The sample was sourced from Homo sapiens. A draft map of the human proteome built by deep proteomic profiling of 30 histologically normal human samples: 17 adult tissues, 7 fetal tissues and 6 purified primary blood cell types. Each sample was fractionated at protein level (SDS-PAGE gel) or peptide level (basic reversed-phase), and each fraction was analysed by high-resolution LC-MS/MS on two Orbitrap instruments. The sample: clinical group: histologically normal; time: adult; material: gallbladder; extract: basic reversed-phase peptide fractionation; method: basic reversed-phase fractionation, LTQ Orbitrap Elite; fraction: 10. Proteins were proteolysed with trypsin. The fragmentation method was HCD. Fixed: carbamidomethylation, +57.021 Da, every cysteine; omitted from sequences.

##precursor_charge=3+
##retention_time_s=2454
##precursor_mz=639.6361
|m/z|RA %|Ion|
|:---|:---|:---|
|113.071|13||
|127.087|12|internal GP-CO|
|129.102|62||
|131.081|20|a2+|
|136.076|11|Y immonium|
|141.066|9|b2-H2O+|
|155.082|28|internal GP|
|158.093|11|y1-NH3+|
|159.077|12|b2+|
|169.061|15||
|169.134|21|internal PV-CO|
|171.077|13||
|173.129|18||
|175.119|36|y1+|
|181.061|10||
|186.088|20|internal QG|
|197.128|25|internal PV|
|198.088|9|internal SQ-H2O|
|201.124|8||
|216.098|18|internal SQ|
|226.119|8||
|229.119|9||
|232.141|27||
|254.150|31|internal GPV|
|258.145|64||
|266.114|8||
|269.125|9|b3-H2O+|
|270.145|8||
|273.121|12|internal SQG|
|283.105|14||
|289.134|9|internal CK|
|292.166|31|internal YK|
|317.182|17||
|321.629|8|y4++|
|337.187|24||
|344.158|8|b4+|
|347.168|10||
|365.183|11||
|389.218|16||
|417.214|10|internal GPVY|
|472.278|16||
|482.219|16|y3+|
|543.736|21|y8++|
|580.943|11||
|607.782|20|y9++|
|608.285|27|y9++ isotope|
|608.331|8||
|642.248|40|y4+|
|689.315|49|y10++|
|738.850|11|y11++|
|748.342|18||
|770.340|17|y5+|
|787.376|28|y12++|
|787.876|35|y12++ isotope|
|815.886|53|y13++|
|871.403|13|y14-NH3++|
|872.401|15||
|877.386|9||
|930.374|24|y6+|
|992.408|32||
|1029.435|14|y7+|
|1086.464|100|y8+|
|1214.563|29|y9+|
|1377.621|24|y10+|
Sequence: ASQGPVYKGVCKCFCR - confident, 99%
Modifications: only the fixed ones | Elemental formula: C81H129N25O23S3 | Mass error: +0.5 ppm | Explained intensity: 65% | Bonds covered: 13 of 15 | Protein: Calcium-regulated heat-stable protein 1 (CARHSP1, Q9Y2V2) | Protein positions: 57-72 | Protein's organism: Homo sapiens